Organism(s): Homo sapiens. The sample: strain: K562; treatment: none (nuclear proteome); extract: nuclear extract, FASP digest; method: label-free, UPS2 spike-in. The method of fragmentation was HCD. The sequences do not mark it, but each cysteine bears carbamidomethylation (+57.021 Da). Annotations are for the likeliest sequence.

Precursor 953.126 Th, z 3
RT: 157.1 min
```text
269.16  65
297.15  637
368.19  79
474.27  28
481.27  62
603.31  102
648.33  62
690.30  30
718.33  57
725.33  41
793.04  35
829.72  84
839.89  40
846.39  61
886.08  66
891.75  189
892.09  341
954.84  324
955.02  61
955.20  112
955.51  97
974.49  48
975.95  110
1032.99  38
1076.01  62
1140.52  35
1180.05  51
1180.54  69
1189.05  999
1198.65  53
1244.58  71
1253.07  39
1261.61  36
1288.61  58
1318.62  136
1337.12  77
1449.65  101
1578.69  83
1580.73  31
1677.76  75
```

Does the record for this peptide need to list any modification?
No, there is none to report.

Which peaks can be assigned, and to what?
474.27 (y4), 603.31 (y5 +E), 718.33 (y6 +D), 846.39 (y7 +Q), 974.49 (y8 +K), 1261.61 (y11 +GTE), 1318.62 (y12 +G), 1449.65 (y13 +M), 725.33 (y13^2), 1578.69 (y14 +E), 1677.76 (y15 +V), 975.95 (y17^2 +CI), 1076.01 (y19^2 +SL), 1140.52 (y20^2 +E), 1189.05 (y21^2 +P), 1253.07 (y22^2 +Q), 1288.61 (y23^2 +A), 1337.12 (y24^2 +P), 891.75 (y24^3), 481.27 (b5), 1244.58 (y11-NH3), 1180.05 (y21-H2O^2), 1180.54 (y21-NH3^2), 297.15 (internal-PAQ), 892.09 (y24^3 M+1)

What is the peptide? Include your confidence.
ALPAQPESLCIVEMGGTEKQDELGER (99%)